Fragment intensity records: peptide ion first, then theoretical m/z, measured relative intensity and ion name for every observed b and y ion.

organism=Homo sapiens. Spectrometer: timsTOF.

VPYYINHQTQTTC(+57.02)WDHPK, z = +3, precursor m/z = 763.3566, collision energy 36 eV
723.8542:100% (b12++)
360.1918:93% (b3+)
943.4091:90% (y7+)
622.8066:89% (b10++)
1172.5154:83% (y9+)
1044.4568:73% (y8+)
1046.4707:72% (y16++)
954.4227:67% (b15++)
964.9390:67% (y15++)
842.3614:59% (y6+)
381.2245:42% (y3+)
1116.5472:11% (b9+)

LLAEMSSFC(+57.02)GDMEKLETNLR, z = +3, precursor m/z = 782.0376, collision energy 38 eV
850.3925:100% (y14++)
893.9086:74% (y15++)
806.8765:69% (y13++)
1305.6467:56% (y11+)
1023.9501:52% (y17++)
653.3270:51% (y11++)
427.2551:47% (b4+)
1059.4686:46% (y18++)
1116.0107:45% (y19++)
873.5153:44% (y7+)
632.3362:39% (y5+)
745.4203:39% (y6+)
503.2936:38% (y4+)
1002.5579:38% (y8+)
959.4288:35% (y16++)
733.3423:33% (y12++)
879.4280:29% (b8+)
558.2956:28% (b5+)
298.2125:27% (b3+)

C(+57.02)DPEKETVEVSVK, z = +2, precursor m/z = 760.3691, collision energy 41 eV
502.1602:100% (b4+)
1088.4564:77% (b9+)
959.4139:69% (b8+)
561.3243:67% (y5+)
860.3455:62% (b7+)
761.4404:58% (y7+)
1274.5569:52% (b11+)
432.2816:51% (y4+)
1147.6205:49% (y10+)
660.3926:48% (y6+)
890.4829:44% (y8+)
333.2133:43% (y3+)
759.2978:35% (b6+)
1244.6732:33% (y11+)
1018.5779:31% (y9+)

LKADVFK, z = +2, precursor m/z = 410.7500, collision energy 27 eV
579.3137:100% (y5+)
707.4086:41% (y6+)
294.1812:30% (y2+)
674.3872:28% (b6+)
313.2234:25% (b3+)
428.2504:25% (b4+)
508.2766:23% (y4+)
393.2496:8% (y3+)

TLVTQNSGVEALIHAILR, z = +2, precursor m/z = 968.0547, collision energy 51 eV
722.4672:100% (y6+)
415.2551:91% (b4+)
801.4101:87% (b8+)
401.2871:79% (y3+)
314.2074:73% (b3+)
543.3137:69% (b5+)
1029.5211:66% (b10+)
288.2030:65% (y2+)
906.5883:54% (y8+)
609.3831:49% (y5+)
1191.7208:42% (y11+)
657.3566:41% (b6+)
744.3887:40% (b7+)
1278.7528:31% (y12+)
472.3242:30% (y4+)
1035.6310:22% (y9+)
1134.6993:19% (y10+)
1392.7958:19% (y13+)
835.5512:9% (y7+)
1100.5582:8% (b11+)